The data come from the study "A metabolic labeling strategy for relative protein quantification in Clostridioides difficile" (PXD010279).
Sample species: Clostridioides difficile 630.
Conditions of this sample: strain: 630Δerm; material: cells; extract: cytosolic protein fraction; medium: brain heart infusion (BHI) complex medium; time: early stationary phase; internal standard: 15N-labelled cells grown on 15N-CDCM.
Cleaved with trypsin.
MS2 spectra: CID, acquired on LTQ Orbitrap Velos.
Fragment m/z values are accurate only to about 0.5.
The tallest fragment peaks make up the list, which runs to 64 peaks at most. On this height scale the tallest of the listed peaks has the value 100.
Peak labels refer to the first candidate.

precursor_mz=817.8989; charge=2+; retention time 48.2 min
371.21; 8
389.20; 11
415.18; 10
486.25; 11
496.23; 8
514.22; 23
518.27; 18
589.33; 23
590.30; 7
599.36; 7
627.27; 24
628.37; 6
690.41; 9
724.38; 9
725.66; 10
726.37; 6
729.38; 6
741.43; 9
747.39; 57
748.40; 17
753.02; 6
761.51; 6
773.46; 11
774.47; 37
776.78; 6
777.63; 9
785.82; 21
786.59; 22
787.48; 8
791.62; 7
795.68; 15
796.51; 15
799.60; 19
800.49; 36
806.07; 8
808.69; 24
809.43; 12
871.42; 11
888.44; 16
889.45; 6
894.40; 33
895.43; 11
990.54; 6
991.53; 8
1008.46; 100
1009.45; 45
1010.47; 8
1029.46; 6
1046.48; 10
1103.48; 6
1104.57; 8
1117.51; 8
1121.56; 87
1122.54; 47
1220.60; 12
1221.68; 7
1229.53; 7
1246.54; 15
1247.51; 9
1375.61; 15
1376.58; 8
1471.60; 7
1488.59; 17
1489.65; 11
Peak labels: {"y(3)": 389.20, "y(4)": 518.27, "y(5)": 589.33, "y(6)": 690.41, "y(7)": 747.39, "y(8)": 894.40, "y(9)": 1008.46, "y(10)": 1121.56, "y(11)": 1220.60, "y(14)(2+)": 761.51, "b(4)": 415.18, "b(5)": 514.22, "b(6)": 627.27, "b(7)": 741.43, "b(8)": 888.44, "b(10)": 1046.48, "b(11)": 1117.51, "b(12)": 1246.54, "b(13)": 1375.61, "b(14)": 1488.59, "y(3)-H2O": 371.21, "y(7)-H2O": 729.38, "y(9)-H2O": 990.54, "y(10)-H2O": 1103.48, "y(10)-NH3": 1104.57, "b(5)-H2O": 496.23, "b(7)-NH3": 724.38, "b(8)-NH3": 871.42, "b(10)-NH3": 1029.46, "b(12)-NH3": 1229.53, "b(14)-NH3": 1471.60, "a(5)": 486.25, "a(6)": 599.36, "parent-H2O(2+)": 808.69, "y(5) 13C": 590.30, "b(6) 13C": 628.37, "y(7) 13C": 748.40, "b(8) 13C": 889.45, "y(8) 13C": 895.43, "y(9) 13C": 1009.45, "y(10) 13C": 1122.54, "y(11) 13C": 1221.68, "b(12) 13C": 1247.51, "b(13) 13C": 1376.58, "b(14) 13C": 1489.65}
Plausible peptides:
* LADDVLNM[+15.9949]GTAEEIK: 99%
PTMs: oxidation on M8
Bonds covered: 12 of 14
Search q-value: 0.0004
Protein: Phosphoenolpyruvate-protein phosphotransferase (ptsI, Q183J1)
Location: 547-561